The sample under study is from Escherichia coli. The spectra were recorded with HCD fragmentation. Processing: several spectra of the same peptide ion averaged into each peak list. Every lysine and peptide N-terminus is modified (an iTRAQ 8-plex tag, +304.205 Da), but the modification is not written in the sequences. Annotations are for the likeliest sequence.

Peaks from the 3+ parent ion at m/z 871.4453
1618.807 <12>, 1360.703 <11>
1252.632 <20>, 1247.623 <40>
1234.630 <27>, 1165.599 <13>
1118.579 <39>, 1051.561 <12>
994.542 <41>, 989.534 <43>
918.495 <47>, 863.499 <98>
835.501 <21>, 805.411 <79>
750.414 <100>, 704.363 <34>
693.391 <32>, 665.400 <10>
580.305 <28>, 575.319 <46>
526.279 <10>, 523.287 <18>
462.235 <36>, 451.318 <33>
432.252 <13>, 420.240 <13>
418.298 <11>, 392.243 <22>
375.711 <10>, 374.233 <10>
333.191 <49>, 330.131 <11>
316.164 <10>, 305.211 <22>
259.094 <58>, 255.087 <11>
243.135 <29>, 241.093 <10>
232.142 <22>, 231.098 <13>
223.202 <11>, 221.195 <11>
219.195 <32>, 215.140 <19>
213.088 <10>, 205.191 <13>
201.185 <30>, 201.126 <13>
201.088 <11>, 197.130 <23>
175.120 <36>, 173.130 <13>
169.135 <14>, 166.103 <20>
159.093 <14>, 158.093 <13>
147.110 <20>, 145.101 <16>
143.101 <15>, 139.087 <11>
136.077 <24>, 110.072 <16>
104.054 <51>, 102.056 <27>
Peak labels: y1 at 175.120 | y2 at 232.142 | y3 at 333.191 | y4 at 462.235 | y5 at 575.319 | y6 at 704.363 | y7 at 805.411 | y8 at 918.495 | y9 at 989.534 | y10 at 1118.579 | y11 at 1247.623 | y12 at 1360.703 | y16 at 1618.807 | b1 at 392.243 | b2 at 523.287 | b3 at 580.305 | b4 at 693.391 | b5 at 750.414 | b6 at 863.499 | b7 at 994.542 | b8 at 1051.561 | b10 at 1165.599 | b11 at 1252.632 | y1-17 at 158.093 | y3-17 at 316.164 | b11-18 at 1234.630 | a4 at 665.400 | a6 at 835.501 | internal-SL-28 at 173.130 | internal-LT-18 at 197.130 | internal-EA at 201.088 | internal-SL at 201.126 | internal-TE-18 at 213.088 | internal-LT at 215.140 | internal-TE at 231.098 | internal-LE at 243.135 | internal-EE at 259.094 | internal-EEA at 330.131 | imm E at 102.056 | imm M at 104.054 | whole tag at 305.211
Sequences that fit:
#1 SMGLGIMGGGSLEEALTELETGR: near certain, 99%
PTMs: only the fixed ones
Intensity explained: 77%
Bond coverage: 21 of 22
Protein: NADH-quinone oxidoreductase subunit G (nuoG, P33602)